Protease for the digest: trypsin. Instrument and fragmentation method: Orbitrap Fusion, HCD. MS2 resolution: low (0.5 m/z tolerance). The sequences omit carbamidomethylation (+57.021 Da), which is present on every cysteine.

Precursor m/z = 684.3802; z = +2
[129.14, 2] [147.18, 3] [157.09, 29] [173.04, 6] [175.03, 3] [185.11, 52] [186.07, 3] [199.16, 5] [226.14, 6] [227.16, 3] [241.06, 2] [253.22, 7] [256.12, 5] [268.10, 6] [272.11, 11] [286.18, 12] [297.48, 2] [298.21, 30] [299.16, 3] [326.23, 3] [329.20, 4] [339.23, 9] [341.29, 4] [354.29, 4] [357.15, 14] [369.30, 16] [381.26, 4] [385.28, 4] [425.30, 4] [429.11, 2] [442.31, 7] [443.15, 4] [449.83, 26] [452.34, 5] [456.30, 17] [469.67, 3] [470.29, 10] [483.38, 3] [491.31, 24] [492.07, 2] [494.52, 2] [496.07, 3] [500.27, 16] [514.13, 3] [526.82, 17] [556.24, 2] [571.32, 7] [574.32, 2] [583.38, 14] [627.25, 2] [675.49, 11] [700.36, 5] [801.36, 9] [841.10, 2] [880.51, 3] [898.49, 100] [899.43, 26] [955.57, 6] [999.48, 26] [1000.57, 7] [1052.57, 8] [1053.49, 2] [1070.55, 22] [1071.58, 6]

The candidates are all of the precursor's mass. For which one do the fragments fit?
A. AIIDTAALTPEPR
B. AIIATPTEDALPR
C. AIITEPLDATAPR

Candidate B. How many b and y ions match? 8 for A, 16 for B and 5 for C.

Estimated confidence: 99%
Marked peaks:
* 175.03 = y1
* 272.11 = y2
* 385.28 = y3
* 456.30 = y4
* 571.32 = y5
* 700.36 = y6
* 801.36 = y7
* 898.49 = y8
* 449.83 = y8++
* 999.48 = y9
* 500.27 = y9++
* 1070.55 = y10
* 185.11 = b2
* 298.21 = b3
* 369.30 = b4
* 470.29 = b5
* 880.51 = y8-H2O
* 491.31 = y9-H2O++
* 1052.57 = y10-H2O
* 526.82 = y10-H2O++
* 583.38 = y11-H2O++
* 452.34 = b5-H2O
* 341.29 = a4
* 442.31 = a5
* 157.09 = a2 or y1-H2O
* 675.49 = p-H2O++
* 899.43 = y8 iso1
* 1000.57 = y9 iso1
* 1071.58 = y10 iso1